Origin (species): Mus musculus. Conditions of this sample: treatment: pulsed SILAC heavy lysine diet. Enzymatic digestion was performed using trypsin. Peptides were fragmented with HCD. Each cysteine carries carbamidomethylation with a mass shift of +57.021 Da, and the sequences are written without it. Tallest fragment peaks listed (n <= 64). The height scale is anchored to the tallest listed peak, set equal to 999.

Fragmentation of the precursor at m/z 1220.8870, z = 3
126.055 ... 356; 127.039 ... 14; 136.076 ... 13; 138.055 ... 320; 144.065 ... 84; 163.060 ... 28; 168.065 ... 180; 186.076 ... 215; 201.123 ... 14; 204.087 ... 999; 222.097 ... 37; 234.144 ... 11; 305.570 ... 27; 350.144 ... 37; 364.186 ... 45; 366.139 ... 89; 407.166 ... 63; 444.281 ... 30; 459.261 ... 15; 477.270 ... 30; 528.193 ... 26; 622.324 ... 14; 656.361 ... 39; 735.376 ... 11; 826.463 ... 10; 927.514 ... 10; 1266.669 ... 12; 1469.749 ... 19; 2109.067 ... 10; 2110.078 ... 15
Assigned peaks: none made
Best candidate: unidentified
Measured neutral mass: 3659.639 Da